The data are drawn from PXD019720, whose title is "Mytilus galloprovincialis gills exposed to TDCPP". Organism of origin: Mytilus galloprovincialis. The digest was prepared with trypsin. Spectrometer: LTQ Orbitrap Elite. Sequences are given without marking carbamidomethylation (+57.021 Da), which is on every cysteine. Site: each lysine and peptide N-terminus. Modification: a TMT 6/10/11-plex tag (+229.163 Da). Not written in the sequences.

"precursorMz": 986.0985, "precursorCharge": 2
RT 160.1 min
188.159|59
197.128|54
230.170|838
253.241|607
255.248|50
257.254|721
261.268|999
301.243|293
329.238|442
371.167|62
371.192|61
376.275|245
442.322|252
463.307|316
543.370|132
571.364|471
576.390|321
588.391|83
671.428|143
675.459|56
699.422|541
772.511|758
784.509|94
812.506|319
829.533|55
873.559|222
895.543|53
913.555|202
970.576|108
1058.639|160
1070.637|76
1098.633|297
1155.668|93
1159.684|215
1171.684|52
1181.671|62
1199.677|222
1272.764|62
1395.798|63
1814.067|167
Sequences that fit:
#1 VLEQLTGQTPVLSK: high
Modified residues: only the fixed ones; Chemical formula: C83[13C]8H157N19[15N]2O26; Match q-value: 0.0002; Source protein: Large subunit ribosomal protein L11e (MGAL_10B041348, A0A8B6DFD0); Position in protein: 38-51; Stretches of unproven order: none
Interpreted peaks: 376.275 = y1+, 463.307 = y2+, 576.390 = y3+, 675.459 = y4+, 772.511 = y5+, 873.559 = y6+, 1058.639 = y8+, 1159.684 = y9+, 1272.764 = y10+, 329.238 = b1+, 442.322 = b2+, 571.364 = b3+, 699.422 = b4+, 812.506 = b5+, 913.555 = b6+, 970.576 = b7+, 1098.633 = b8+, 1199.677 = b9+, 1395.798 = b11+, 895.543 = b6-H2O+, 1181.671 = b9-H2O+, 301.243 = a1+, 543.370 = a3+, 671.428 = a4+, 784.509 = a5+, 1070.637 = a8+, 1171.684 = a9+, 197.128 = int. PV, 371.192 = int. LEQ, 230.170 = cleaved tag